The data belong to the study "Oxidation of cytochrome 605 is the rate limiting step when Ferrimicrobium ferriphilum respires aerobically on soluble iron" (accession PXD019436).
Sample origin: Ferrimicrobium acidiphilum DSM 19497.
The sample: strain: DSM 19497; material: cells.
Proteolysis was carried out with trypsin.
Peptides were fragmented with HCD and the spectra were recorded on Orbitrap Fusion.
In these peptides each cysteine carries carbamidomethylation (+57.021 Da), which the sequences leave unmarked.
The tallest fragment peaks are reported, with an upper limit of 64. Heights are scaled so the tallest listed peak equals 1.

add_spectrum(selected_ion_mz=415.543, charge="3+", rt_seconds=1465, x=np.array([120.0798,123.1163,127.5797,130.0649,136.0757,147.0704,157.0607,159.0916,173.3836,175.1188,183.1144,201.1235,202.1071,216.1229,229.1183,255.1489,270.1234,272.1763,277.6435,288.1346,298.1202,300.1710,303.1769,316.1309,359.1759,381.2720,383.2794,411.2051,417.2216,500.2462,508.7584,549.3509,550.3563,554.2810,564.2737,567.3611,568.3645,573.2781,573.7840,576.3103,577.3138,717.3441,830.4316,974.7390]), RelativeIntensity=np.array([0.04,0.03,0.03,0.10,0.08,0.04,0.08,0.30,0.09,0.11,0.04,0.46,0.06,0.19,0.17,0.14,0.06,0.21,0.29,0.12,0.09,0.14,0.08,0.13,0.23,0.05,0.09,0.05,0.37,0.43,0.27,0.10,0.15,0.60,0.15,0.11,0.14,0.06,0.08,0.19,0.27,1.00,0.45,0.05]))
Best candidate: VEWLYHNGAR (99%)
Cleavages seen: 8 of 9 | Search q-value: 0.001 | Source protein: p-aminobenzoate N-oxygenase AurF (FEAC_14740, A0A0D8FUP8) | Location: 151-160 | Species: Ferrimicrobium acidiphilum | Order not fixed by the main ion series: G8-A9
Fragment assignments: y(1) 175.1188, y(3) 303.1769, y(4) 417.2216, y(5) 554.2810, y(5)^2+ 277.6435, y(6) 717.3441, y(6)^2+ 359.1759, y(7) 830.4316, y(8)^2+ 508.7584, y(9)^2+ 573.2781, b(2) 229.1183, y(9)-H2O^2+ 564.2737, a(2) 201.1235, internal WL-CO 272.1763, internal EW-CO 288.1346, internal EW-H2O 298.1202, internal WL 300.1710, internal EW 316.1309, Imm-Y 136.0757, Imm-W 159.0916, y(9)^2+ isotope 573.7840